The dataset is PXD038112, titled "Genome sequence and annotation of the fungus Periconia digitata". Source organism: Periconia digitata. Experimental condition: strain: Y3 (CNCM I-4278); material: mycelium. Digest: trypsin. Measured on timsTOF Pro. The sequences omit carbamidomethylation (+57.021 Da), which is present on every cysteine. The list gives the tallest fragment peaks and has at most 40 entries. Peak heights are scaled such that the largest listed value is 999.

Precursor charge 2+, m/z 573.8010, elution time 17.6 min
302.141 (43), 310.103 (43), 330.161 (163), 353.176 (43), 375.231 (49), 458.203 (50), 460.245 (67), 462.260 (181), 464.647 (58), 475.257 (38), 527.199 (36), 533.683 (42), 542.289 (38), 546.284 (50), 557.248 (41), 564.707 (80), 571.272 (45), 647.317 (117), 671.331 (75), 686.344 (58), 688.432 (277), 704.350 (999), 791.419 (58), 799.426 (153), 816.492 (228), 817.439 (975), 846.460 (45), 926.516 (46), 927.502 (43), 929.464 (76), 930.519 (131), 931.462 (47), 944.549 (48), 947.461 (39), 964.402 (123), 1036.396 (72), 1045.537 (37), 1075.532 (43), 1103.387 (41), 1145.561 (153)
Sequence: TDILGTAQAEK 99%
PTMs: none
Chemical formula: C48H83N13O19
Matched intensity: 53%
Bond coverage: 6 of 10
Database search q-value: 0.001
Observed mass: 1145.587 Da
Peptide ends: one end was not made by the enzyme
Order taken from the database: G5-T6, Q8-K11
Fragment matches: 330.161 is b3, 475.257 is y4, 546.284 is y5, 686.344 is y7-H2O, 704.350 is y7, 799.426 is y8-H2O, 817.439 is y8, 930.519 is y9, 1045.537 is y10